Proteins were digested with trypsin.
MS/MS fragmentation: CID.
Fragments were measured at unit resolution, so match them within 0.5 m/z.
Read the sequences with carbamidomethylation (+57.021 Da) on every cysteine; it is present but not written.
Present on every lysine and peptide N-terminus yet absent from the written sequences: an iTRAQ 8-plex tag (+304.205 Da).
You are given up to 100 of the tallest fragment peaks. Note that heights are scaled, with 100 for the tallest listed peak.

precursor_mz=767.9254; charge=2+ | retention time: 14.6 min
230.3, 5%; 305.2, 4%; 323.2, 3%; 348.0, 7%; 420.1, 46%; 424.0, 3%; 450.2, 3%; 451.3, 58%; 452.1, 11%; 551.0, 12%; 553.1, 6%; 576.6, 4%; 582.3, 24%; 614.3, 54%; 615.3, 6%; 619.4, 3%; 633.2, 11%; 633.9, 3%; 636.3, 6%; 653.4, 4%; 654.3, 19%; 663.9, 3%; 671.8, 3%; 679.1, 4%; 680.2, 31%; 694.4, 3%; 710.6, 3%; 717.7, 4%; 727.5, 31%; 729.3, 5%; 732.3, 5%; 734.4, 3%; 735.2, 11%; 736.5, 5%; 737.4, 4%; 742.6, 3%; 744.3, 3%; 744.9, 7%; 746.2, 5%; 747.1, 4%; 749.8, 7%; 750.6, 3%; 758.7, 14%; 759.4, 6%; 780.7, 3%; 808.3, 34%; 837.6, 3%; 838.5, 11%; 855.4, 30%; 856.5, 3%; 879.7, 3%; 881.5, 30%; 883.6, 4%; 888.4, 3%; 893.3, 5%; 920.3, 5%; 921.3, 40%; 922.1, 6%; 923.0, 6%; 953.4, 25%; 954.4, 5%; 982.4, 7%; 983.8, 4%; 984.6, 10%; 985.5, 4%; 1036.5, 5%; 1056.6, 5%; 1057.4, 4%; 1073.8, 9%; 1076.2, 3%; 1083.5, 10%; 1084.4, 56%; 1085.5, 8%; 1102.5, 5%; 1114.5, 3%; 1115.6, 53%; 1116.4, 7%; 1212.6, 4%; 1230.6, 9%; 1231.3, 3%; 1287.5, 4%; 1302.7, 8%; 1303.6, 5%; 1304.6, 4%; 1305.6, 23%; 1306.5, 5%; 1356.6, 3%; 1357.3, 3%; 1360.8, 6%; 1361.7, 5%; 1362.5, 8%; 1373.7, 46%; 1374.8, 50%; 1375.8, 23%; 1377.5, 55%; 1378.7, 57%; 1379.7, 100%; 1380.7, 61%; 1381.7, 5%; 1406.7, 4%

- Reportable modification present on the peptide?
  No, none.

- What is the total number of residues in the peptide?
  Residues: 7.

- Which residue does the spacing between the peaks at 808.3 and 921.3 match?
  The gap equals 113.0 and corresponds to leucine or isoleucine (L/I), which has a residue mass of 113.1.

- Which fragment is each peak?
  451.3 is y1, 614.3 is y2, 727.5 is y3, 855.4 is y4, 984.6 is y5, 1115.6 is y6, 420.1 is b1, 551.0 is b2, 680.2 is b3, 808.3 is b4, 921.3 is b5, 1084.4 is b6, 758.7 is precursor-H2O++, 452.1 is y1 M+1, 615.3 is y2 M+1, 856.5 is y4 M+1, 985.5 is y5 M+1, 1085.5 is b6 M+1, 1116.4 is y6 M+1

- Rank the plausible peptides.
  {"DMEQLYK": 0.99}